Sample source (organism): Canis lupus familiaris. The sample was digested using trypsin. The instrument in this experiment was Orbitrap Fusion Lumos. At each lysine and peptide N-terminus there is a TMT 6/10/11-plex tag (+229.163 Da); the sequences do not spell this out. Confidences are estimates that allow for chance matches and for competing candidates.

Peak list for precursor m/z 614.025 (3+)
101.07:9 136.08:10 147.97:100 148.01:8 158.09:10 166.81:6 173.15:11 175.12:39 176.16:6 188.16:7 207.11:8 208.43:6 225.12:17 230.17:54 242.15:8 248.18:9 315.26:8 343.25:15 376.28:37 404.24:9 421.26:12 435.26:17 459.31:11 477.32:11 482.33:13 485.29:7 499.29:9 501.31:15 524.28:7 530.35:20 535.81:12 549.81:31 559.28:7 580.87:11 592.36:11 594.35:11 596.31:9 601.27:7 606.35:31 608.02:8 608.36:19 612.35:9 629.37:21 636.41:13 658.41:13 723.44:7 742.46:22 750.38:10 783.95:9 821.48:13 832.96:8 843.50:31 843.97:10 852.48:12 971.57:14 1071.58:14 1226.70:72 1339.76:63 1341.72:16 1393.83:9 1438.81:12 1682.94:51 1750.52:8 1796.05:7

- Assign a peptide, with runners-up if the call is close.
  LRPGSEQTLQVQVR
Assignment confidence: 99%

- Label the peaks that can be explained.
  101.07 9 immonium Q
136.08 10 ?
147.97 100 ?
148.01 8 ?
158.09 10 y1-NH3
166.81 6 ?
173.15 11 ?
175.12 39 y1
176.16 6 ?
188.16 7 ?
207.11 8 ?
208.43 6 ?
225.12 17 ?
230.17 54 tag ion
242.15 8 int. LQ
248.18 9 ?
315.26 8 a1
343.25 15 b1
376.28 37 ?
404.24 9 ?
421.26 12 ?
435.26 17 b6^2
459.31 11 ?
477.32 11 ?
482.33 13 b2-NH3
485.29 7 ?
499.29 9 b7^2
501.31 15 y4
524.28 7 ?
530.35 20 ?
535.81 12 ?
549.81 31 b8^2
559.28 7 ?
580.87 11 ?
592.36 11 ?
594.35 11 ?
596.31 9 ?
601.27 7 ?
606.35 31 b9^2
608.02 8 precursor-H2O^3
608.36 19 ?
612.35 9 y5-NH3
629.37 21 y5
636.41 13 b4-NH3
658.41 13 ?
723.44 7 ?
742.46 22 y6
750.38 10 ?
783.95 9 b12^2
821.48 13 ?
832.96 8 ?
843.50 31 y7
843.97 10 ?
852.48 12 b6-NH3
971.57 14 y8
1071.58 14 ?
1226.70 72 ?
1339.76 63 b10
1341.72 16 y12
1393.83 9 ?
1438.81 12 b11
1682.94 51 ?
1750.52 8 ?
1796.05 7 ?

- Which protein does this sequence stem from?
  Integrin beta (ITGB6, A0A8C0NCE4), residues 133 to 146.

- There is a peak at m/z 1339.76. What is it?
  m/z 1339.76 represents b10, namely the first 10 residues (LRPGSEQTLQ), charge 1+.

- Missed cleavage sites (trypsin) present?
  No, none.